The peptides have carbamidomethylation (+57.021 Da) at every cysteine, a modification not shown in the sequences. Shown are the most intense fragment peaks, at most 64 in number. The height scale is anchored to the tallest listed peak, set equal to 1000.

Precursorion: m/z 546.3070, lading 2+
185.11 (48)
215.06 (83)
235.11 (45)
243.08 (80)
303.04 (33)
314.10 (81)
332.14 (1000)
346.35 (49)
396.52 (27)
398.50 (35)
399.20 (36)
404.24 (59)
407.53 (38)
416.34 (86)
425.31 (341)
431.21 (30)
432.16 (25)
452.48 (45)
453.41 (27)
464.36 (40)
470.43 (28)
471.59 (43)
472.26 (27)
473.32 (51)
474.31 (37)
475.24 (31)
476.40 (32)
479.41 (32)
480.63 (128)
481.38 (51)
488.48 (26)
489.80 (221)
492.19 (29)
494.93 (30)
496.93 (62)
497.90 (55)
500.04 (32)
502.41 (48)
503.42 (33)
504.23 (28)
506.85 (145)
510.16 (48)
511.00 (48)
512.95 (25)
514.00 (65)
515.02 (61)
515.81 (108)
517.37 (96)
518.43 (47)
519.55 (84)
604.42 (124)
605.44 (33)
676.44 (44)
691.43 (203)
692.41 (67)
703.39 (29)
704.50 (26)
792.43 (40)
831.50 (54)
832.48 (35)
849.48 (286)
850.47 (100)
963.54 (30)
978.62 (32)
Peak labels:
- a2+, 215.06
- b2+, 243.08
- y3+, 404.24
- y8-H2O++, 416.34
- y8++, 425.31
- y9++, 489.80
- y4+, 517.37
- y5+, 604.42
- y5+ M+1, 605.44
- y6+, 691.43
- y6+ M+1, 692.41
- y7+, 792.43
- y8-H2O+, 831.50
- y8+, 849.48
- y8+ M+1, 850.47
- y9+, 978.62
Candidate: LEGTSSLTRK 99%
Monoisotopic mass: 1090.5982 Da
Matched intensity: 38%
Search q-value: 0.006
Stretches of unproven order: T8-K10

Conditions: Protease for the digest: trypsin. Which instrument and fragmentation? LTQ Orbitrap Velos and CID. The fragment scans are low resolution (about ±0.5 m/z).